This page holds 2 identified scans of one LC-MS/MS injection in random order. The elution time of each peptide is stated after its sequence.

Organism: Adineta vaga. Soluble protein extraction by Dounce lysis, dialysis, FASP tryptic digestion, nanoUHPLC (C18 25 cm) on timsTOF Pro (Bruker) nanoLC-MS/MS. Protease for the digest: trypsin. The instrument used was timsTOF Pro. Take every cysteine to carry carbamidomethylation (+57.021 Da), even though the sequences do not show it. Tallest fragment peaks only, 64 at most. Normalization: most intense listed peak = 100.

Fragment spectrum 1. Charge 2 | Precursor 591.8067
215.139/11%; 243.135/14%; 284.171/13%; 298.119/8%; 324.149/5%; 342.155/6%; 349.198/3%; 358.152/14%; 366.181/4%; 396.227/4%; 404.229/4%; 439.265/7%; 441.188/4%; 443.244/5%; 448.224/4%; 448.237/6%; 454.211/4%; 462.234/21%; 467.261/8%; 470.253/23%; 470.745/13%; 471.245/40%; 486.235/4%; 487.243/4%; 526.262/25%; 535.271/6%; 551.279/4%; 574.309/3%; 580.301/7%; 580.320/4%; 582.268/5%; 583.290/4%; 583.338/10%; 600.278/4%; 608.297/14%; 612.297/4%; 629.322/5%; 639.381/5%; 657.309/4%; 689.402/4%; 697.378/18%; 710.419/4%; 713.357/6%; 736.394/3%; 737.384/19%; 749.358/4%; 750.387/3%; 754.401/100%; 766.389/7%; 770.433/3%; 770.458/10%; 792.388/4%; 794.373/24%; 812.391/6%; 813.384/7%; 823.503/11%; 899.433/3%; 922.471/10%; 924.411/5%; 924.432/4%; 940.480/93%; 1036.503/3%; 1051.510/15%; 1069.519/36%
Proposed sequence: IEWGNLWHK
Confidence: 99%
Assignments:
215.139/11% = a2; 243.135/14% = b2; 284.171/13% = y2; 298.119/8% = ?; 324.149/5% = int. WH; 342.155/6% = ?; 349.198/3% = y5++; 358.152/14% = int. WGN; 366.181/4% = ?; 396.227/4% = ?; 404.229/4% = ?; 439.265/7% = ?; 441.188/4% = ?; 443.244/5% = ?; 448.224/4% = ?; 448.237/6% = ?; 454.211/4% = ?; 462.234/21% = y7-NH3++; 467.261/8% = ?; 470.253/23% = y3; 470.745/13% = y7++; 471.245/40% = ?; 486.235/4% = b4; 487.243/4% = ?; 526.262/25% = y8-H2O++; 535.271/6% = y8++; 551.279/4% = ?; 574.309/3% = ?; 580.301/7% = ?; 580.320/4% = ?; 582.268/5% = b5-H2O; 583.290/4% = parent-NH3++; 583.338/10% = y4; 600.278/4% = b5; 608.297/14% = ?; 612.297/4% = ?; 629.322/5% = ?; 639.381/5% = ?; 657.309/4% = ?; 689.402/4% = ?; 697.378/18% = y5; 710.419/4% = ?; 713.357/6% = b6; 736.394/3% = ?; 737.384/19% = y6-NH3; 749.358/4% = ?; 750.387/3% = ?; 754.401/100% = y6; 766.389/7% = ?; 770.433/3% = ?; 770.458/10% = ?; 792.388/4% = ?; 794.373/24% = ?; 812.391/6% = ?; 813.384/7% = ?; 823.503/11% = ?; 899.433/3% = b7; 922.471/10% = ?; 924.411/5% = ?; 924.432/4% = ?; 940.480/93% = y7; 1036.503/3% = b8; 1051.510/15% = y8-H2O; 1069.519/36% = y8
Eluted at 50.9 min

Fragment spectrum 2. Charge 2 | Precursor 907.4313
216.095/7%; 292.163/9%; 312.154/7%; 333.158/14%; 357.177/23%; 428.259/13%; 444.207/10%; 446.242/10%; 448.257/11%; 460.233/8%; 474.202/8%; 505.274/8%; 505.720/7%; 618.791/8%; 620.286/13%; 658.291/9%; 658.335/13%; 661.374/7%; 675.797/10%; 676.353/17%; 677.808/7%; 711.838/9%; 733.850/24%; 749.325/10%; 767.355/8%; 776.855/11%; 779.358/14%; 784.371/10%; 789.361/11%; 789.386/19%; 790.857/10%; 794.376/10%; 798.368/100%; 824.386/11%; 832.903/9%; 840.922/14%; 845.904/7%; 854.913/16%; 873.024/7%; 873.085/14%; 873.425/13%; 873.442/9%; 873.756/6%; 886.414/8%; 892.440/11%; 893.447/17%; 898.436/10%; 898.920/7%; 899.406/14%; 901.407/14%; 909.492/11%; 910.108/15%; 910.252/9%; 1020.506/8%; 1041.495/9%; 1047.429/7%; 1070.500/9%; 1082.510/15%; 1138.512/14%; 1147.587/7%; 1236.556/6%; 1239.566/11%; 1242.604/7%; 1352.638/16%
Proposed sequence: YKGVSDELDMTLNELS
Confidence: 99%
Assignments:
216.095/7% = ?; 292.163/9% = b2; 312.154/7% = ?; 333.158/14% = ?; 357.177/23% = int. LNE; 428.259/13% = ?; 444.207/10% = y4-H2O; 446.242/10% = ?; 448.257/11% = b4; 460.233/8% = ?; 474.202/8% = ?; 505.274/8% = ?; 505.720/7% = ?; 618.791/8% = ?; 620.286/13% = b11++; 658.291/9% = ?; 658.335/13% = y6-H2O; 661.374/7% = ?; 675.797/10% = ?; 676.353/17% = y6; 677.808/7% = ?; 711.838/9% = ?; 733.850/24% = b13++; 749.325/10% = ?; 767.355/8% = ?; 776.855/11% = ?; 779.358/14% = b7; 784.371/10% = ?; 789.361/11% = b14-H2O++; 789.386/19% = y7-H2O; 790.857/10% = ?; 794.376/10% = ?; 798.368/100% = b14++; 824.386/11% = ?; 832.903/9% = ?; 840.922/14% = ?; 845.904/7% = b15-H2O++; 854.913/16% = b15++; 873.024/7% = ?; 873.085/14% = ?; 873.425/13% = ?; 873.442/9% = ?; 873.756/6% = ?; 886.414/8% = ?; 892.440/11% = b8; 893.447/17% = ?; 898.436/10% = parent-H2O++; 898.920/7% = parent-NH3++; 899.406/14% = ?; 901.407/14% = ?; 909.492/11% = ?; 910.108/15% = ?; 910.252/9% = ?; 1020.506/8% = ?; 1041.495/9% = ?; 1047.429/7% = ?; 1070.500/9% = ?; 1082.510/15% = ?; 1138.512/14% = b10; 1147.587/7% = ?; 1236.556/6% = ?; 1239.566/11% = b11; 1242.604/7% = ?; 1352.638/16% = b12
Eluted at 75.7 min